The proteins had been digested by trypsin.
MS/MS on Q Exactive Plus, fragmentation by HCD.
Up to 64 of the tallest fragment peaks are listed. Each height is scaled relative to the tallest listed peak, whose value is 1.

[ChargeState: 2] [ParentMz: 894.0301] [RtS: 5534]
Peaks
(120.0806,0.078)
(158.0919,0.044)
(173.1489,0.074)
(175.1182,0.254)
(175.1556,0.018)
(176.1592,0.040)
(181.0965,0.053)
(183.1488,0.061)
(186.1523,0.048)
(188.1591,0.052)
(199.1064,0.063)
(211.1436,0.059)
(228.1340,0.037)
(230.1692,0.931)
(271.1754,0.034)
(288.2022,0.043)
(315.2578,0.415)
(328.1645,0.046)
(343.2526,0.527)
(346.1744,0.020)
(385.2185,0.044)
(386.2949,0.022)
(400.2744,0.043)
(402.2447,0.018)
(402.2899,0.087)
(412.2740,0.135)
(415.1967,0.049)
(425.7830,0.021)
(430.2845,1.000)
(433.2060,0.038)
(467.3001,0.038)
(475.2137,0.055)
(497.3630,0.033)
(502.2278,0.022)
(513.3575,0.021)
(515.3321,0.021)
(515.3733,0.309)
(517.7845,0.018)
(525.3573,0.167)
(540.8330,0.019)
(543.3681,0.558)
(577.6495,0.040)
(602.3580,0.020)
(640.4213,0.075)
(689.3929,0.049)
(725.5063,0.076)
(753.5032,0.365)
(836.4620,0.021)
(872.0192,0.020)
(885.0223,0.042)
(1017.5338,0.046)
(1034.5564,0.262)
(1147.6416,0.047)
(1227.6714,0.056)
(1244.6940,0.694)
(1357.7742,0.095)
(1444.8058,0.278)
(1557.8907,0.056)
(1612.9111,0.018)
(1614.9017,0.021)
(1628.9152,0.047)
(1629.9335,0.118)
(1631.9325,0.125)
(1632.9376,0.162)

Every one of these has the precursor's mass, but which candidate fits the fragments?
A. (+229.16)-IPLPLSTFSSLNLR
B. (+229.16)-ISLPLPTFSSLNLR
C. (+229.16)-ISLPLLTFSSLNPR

B, namely (+229.16)-ISLPLPTFSSLNLR.

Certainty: confident, 99%
Assigned peaks:
120.0806 → imm F
158.0919 → y(1)-NH3
175.1182 → y(1)
181.0965 → int PT-H2O
183.1488 → int LP-CO
199.1064 → int PT
211.1436 → int LP
228.1340 → int LN
230.1692 → tag ion
271.1754 → y(2)-NH3
288.2022 → y(2)
315.2578 → a(1)
328.1645 → int PTF-H2O
343.2526 → b(1)
346.1744 → int PTF
385.2185 → y(3)-NH3
402.2447 → y(3)
402.2899 → a(2)
412.2740 → b(2)-H2O
430.2845 → b(2)
433.2060 → int PTFS
515.3321 → y(4)
515.3733 → a(3)
517.7845 → y(9)(2+)
525.3573 → b(3)-H2O
543.3681 → b(3)
602.3580 → y(5)
640.4213 → b(4)
689.3929 → y(6)
725.5063 → a(5)
753.5032 → b(5)
836.4620 → y(7)
885.0223 → precursor-H2O(2+)
1017.5338 → y(9)-NH3
1034.5564 → y(9)
1147.6416 → y(10)
1227.6714 → y(11)-NH3
1244.6940 → y(11)
1357.7742 → y(12)
1444.8058 → y(13)